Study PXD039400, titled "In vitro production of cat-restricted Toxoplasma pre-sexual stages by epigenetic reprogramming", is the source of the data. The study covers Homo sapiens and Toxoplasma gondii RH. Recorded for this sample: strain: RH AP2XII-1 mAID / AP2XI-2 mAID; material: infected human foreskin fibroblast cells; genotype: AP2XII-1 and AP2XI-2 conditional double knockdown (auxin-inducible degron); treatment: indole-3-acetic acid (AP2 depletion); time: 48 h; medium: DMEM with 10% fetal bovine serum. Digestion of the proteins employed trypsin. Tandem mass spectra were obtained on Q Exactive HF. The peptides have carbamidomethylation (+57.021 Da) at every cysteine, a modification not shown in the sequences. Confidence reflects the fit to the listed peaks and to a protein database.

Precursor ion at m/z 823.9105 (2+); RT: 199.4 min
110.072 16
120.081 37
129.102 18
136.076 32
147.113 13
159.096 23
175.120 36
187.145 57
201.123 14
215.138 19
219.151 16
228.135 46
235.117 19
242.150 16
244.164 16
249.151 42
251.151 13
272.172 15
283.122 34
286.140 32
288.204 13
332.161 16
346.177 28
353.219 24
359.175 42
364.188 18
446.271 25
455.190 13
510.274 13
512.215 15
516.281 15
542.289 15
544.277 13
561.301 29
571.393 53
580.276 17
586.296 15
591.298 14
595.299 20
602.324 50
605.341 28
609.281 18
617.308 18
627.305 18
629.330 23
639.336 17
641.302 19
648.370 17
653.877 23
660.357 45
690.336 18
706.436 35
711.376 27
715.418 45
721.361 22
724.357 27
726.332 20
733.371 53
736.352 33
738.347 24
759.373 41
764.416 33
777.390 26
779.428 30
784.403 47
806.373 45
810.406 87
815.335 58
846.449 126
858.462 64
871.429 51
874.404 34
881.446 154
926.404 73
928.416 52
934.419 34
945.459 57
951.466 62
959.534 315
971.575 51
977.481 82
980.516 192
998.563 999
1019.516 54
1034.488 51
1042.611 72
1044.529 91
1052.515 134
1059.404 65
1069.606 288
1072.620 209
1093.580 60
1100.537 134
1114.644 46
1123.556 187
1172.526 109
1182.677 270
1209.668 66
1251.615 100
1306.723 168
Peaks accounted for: 147.113 = y(1) +K | 542.289 = y(4) +FTF | 874.404 = y(8) | 945.459 = y(9) +A | 1044.529 = y(10) +V | 228.135 = b(2) +VQ | 359.175 = b(3) +M | 1034.488 = b(10) | 129.102 = y(1)-H2O | 928.416 = y(9)-NH3 | 980.516 = y(10)-CH4SO | 120.081 = F immonium
Match: VQMMIVAGGM[Oxidation]AFTFK
Match probability: 90%
Modified residues: oxidation on M10
Chemical formula: C74H119N17O19S3
Backbone bonds with an ion: 8 of 14
From protein: Phosphoglycerate kinase (BN1205_009660, B9QI15)
Location: 232-246
Species: Toxoplasma gondii
Neutral mass: 1645.806 Da
Order taken from the database: V1-Q2, M4-I5, G8-M10, F12-F14
Further peaks fit a co-eluting peptide: LYSVLAPGASDVALLR (2+), giving 175.120 = y(1) | 288.204 = y(2) | 364.188 = b(3) | 571.393 = y(5) | 998.563 = y(10) | 1069.606 = y(11)